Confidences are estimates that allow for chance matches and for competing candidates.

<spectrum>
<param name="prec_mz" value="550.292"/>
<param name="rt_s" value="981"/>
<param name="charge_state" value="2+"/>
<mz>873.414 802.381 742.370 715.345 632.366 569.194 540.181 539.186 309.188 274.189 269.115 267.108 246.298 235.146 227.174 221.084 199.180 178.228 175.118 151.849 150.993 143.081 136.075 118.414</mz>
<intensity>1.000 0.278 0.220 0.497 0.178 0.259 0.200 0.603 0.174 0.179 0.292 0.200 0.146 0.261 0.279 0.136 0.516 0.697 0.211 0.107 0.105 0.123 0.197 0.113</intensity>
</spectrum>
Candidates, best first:
1. LLASPNDDVR, probability 0.99
Formula: C46H78N14O17 | Cleavages seen: 5 of 9 | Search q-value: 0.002 | Precursor neutral mass: 1098.569 Da
Peaks accounted for:
* 175.118 = y1
* 199.180 = a2
* 227.174 = b2
* 274.189 = y2
* 715.345 = y6
* 802.381 = y7
* 873.414 = y8

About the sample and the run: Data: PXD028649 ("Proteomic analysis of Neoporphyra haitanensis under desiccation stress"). The material is from Pyropia haitanensis. Sample details: material: thalli; treatment: hydrated (control). Peptides were generated by digestion with trypsin. The instrument was Orbitrap Fusion Lumos, and the fragmentation method was HCD.